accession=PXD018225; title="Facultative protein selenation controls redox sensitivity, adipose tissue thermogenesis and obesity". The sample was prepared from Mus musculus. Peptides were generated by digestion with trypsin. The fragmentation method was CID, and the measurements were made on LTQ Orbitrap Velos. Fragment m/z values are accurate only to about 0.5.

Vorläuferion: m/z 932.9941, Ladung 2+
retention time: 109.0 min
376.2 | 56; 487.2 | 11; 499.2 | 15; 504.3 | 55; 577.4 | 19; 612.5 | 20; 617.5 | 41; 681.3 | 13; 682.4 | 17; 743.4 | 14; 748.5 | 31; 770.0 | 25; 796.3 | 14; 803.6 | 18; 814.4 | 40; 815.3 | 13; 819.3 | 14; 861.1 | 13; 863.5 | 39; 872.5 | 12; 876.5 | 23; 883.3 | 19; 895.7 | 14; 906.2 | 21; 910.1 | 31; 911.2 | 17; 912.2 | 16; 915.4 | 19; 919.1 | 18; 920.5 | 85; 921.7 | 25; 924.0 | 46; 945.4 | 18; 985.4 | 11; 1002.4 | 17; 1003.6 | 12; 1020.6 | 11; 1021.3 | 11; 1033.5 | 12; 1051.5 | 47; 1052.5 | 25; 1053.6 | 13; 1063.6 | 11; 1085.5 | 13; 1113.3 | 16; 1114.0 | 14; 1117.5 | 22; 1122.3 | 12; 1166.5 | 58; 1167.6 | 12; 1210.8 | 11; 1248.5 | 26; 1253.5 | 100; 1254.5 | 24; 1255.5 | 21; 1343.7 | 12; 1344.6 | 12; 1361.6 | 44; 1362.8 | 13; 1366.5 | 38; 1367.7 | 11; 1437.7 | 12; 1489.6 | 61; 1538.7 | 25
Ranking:
1) NLVTALSDMGDMLQK(tmt) (prob. 99%)
Bonds covered: 13 of 14
From protein: Collagen alpha-1(XV) chain (Col15a1, O35206)
Protein positions: 1112-1126
Protein's organism: Mus musculus
Observed mass: 1863.974 Da
Fragment annotation:
376.2,y1
487.2,y2-NH3
499.2,b5
504.3,y2
617.5,y3
681.3,b7-H2O
748.5,y4
770.0,y12++
796.3,b8-H2O
814.4,b8
815.3,b8 iso1
819.3,y13++
863.5,y5
920.5,y6
921.7,y6 iso1
924.0,p-H2O++
945.4,b9
985.4,b10-NH3
1002.4,b10
1003.6,b10 iso1
1033.5,y7-H2O
1051.5,y7
1052.5,y7 iso1
1117.5,b11
1166.5,y8
1167.6,y8 iso1
1248.5,b12
1253.5,y9
1254.5,y9 iso1
1344.6,b13-NH3
1361.6,b13
1362.8,b13 iso1
1366.5,y10
1367.7,y10 iso1
1437.7,y11
1489.6,b14
1538.7,y12